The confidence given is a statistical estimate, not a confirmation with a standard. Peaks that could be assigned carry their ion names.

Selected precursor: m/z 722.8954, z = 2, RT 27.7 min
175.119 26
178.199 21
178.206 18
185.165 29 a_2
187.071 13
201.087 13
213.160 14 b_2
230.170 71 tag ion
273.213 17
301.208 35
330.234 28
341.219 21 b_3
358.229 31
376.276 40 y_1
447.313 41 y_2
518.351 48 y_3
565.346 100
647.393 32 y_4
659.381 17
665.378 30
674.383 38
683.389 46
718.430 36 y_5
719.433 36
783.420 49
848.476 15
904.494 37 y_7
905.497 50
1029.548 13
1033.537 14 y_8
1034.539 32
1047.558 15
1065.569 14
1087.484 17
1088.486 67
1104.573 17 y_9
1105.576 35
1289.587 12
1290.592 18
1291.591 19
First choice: IVQAEGEAEAAK(tmt) (confidence 0.99)
Modifications: a TMT 6/10/11-plex tag on K12 | Elemental formula: C59[13C]4H106N15[15N]O22 | Explained intensity: 33% | Cleavages seen: 9 of 11 | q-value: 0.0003 | Protein match: Prohibitin-2 (Phb2, O35129) | Protein positions: 225-236 | Protein's organism: Mus musculus | Precursor neutral mass: 1443.776 Da | Order not shown by the fragments: I1-V2, G6-E7

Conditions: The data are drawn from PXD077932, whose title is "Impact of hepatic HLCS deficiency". The sample derives from Mus musculus. Study of how liver-specific loss of the biotin ligase Hlcs, which removes all biotin-dependent carboxylation, changes the liver proteome. Livers of 24 h fasted Hlcs floxed mice injected with eGFP (control) or iCre virus were pooled in one TMT 10-plex set and fractionated into 24 fractions. Conditions of this sample: run type: fraction series; material: liver; genotype: Hlcs floxed; time: 24 h fasted; tmt mix: eGFP-injected control and iCre-injected Hlcs liver knockout; fraction: 5. Digest: trypsin. Acquisition: HCD on Orbitrap Fusion Lumos.